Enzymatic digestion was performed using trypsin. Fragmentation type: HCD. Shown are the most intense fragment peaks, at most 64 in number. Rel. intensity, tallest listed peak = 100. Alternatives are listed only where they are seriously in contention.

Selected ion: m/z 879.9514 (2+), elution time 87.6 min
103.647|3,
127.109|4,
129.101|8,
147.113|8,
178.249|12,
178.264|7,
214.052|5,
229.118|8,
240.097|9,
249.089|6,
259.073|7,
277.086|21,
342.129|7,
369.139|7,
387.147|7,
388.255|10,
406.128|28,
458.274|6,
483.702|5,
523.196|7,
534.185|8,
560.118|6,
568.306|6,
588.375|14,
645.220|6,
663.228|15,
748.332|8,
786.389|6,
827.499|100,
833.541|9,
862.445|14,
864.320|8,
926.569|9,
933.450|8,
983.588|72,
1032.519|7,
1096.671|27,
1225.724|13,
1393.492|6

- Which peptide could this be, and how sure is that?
  M(+15.99)EEQEIGVPAASLAGIK
Conf.: very strong

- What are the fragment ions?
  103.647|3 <unassigned>,
127.109|4 <unassigned>,
129.101|8 <y1-H2O>,
147.113|8 <y1>,
178.249|12 <unassigned>,
178.264|7 <unassigned>,
214.052|5 <unassigned>,
229.118|8 <unassigned>,
240.097|9 <unassigned>,
249.089|6 <a2>,
259.073|7 <b2-H2O>,
277.086|21 <b2>,
342.129|7 <b3-CH4SO>,
369.139|7 <unassigned>,
387.147|7 <unassigned>,
388.255|10 <y4>,
406.128|28 <b3>,
458.274|6 <unassigned>,
483.702|5 <unassigned>,
523.196|7 <unassigned>,
534.185|8 <b4>,
560.118|6 <unassigned>,
568.306|6 <unassigned>,
588.375|14 <y6>,
645.220|6 <b5-H2O>,
663.228|15 <b5>,
748.332|8 <unassigned>,
786.389|6 <unassigned>,
827.499|100 <y9>,
833.541|9 <unassigned>,
862.445|14 <unassigned>,
864.320|8 <unassigned>,
926.569|9 <y10>,
933.450|8 <unassigned>,
983.588|72 <y11>,
1032.519|7 <unassigned>,
1096.671|27 <y12>,
1225.724|13 <y13>,
1393.492|6 <unassigned>

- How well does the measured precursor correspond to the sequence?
  Using the theoretical m/z of 879.9508, one obtains an error of +0.7 ppm.

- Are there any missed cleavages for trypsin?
  Missed cleavages: none.

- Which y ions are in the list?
  y1, y4, y6, y9, y10, y11, y12 and y13.

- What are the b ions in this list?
  b2, b3, b4 and b5.